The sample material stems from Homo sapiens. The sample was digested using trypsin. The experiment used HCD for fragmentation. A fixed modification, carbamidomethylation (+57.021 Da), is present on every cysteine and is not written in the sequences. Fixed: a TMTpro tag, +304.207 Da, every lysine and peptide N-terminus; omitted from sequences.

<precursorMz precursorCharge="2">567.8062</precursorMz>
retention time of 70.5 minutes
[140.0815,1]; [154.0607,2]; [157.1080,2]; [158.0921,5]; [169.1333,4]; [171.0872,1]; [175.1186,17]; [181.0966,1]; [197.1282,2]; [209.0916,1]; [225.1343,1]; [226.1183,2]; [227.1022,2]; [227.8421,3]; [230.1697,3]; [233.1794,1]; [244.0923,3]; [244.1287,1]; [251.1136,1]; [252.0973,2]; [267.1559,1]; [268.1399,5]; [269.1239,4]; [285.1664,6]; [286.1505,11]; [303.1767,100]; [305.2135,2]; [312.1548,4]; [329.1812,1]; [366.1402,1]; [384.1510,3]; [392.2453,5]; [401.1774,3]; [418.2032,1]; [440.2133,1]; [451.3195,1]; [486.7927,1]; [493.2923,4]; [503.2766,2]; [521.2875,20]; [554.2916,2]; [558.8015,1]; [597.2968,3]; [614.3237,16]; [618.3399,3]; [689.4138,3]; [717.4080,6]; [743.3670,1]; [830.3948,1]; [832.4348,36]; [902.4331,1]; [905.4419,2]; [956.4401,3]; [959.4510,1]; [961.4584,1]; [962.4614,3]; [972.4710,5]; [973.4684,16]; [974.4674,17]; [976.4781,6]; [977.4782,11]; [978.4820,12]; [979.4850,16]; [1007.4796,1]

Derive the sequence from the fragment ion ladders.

Precursor (2+) at m/z 567.8062: neutral mass 1133.598 Da.

y series read C-terminus first; origin at water plus a proton (19.018):
y1 175.1186: +156.1008 = R
y2 303.1767: +128.0581 = Q
y3 418.2032: +115.0265 = D
y5 614.3237: +196.1205 = tentatively P + V, order unknown
y6 743.3670: +129.0433 = E
The last y ion falls 391.24 short of MH+, which corresponds to S with the terminal +304.21

Series: b; read from: N-terminus; start: a proton (1.007):
b1 392.2453: +391.2380 = S with the terminal +304.21
b2 521.2875: +129.0422 = E
b3 618.3399: +97.0524 = P
b4 717.4080: +99.0681 = V
b5 832.4348: +115.0268 = D
The last b ion falls 284.16 short of MH+ minus water, which corresponds to tentatively Q + R, order unknown

Assigned peptide SEPVDQR, theoretical mass 1133.600 Da.

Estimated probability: 99%
Peak identities: 157.1080 is y1-H2O, 158.0921 is y1-NH3, 169.1333 is int(PV-CO), 175.1186 is y1, 197.1282 is int(PV), 209.0916 is int(EP-H2O), 227.1022 is int(EP), 244.0923 is int(DQ), 285.1664 is y2-H2O, 286.1505 is y2-NH3, 303.1767 is y2, 305.2135 is tag ion, 312.1548 is int(PVD), 392.2453 is b1, 401.1774 is y3-NH3, 418.2032 is y3, 440.2133 is int(PVDQ), 493.2923 is a2, 503.2766 is b2-H2O, 521.2875 is b2, 558.8015 is precursor-H2O^2, 597.2968 is y5-NH3, 614.3237 is y5, 618.3399 is b3, 689.4138 is a4, 717.4080 is b4, 743.3670 is y6, 832.4348 is b5